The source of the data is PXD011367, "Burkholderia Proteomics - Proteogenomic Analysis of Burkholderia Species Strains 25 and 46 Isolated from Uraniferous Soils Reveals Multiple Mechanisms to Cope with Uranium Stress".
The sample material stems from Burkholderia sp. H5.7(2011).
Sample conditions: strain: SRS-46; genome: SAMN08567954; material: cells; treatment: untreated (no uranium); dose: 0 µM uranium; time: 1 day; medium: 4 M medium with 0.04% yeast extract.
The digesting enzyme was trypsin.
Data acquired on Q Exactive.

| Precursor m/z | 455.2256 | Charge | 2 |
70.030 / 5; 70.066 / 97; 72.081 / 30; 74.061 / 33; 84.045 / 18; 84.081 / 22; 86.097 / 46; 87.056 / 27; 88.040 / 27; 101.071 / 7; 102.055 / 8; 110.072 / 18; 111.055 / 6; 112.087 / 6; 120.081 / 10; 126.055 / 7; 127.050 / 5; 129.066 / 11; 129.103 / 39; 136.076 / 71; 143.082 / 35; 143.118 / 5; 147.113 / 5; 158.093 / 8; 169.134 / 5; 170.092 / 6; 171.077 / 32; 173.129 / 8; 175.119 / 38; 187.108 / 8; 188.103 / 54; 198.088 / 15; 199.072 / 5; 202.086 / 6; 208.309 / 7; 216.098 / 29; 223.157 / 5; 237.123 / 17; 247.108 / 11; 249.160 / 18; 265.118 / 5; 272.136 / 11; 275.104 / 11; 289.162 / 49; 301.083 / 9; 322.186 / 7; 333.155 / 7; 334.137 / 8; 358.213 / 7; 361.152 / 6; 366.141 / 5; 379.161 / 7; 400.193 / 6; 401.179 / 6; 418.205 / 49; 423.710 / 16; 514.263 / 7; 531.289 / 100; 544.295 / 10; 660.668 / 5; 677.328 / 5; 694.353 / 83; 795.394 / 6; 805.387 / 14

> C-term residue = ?
It is arginine (R).

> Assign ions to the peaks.
175.119: y1 +R | 289.162: y2 +N | 418.205: y3 +E | 531.289: y4 +L | 694.353: y5 +Y | 795.394: y6 +T | 216.098: b2 +NT | 379.161: b3 +Y | 158.093: y1-NH3 | 272.136: y2-NH3 | 400.193: y3-H2O | 401.179: y3-NH3 | 514.263: y4-NH3 | 677.328: y5-NH3 | 198.088: b2-H2O | 199.072: b2-NH3 | 361.152: b3-H2O | 87.056: a1 | 188.103: a2 | 237.123: internal-TY-CO | 247.108: internal-TY-H2O | 265.118: internal-TY | 74.061: Imm-T | 84.045: Imm-E-H2O | 86.097: Imm-L/I | 102.055: Imm-E | 112.087: Imm-R-NH3 | 136.076: Imm-Y

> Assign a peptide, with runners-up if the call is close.
NTYLENR
Confidence in the match: very strong
Close rivals: none found

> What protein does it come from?
Poly-beta-hydroxybutyrate polymerase (WJ35_03225, A0A1B4LAH4, Burkholderia ubonensis), residues 477 to 483; number of other genes with the same peptide: 13.

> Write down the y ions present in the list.
y1, y2, y3, y4, y5 and y6.

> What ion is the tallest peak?
m/z 531.289 = y4; the last 4 residues (LENR), charge 1+.

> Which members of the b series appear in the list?
b2 and b3.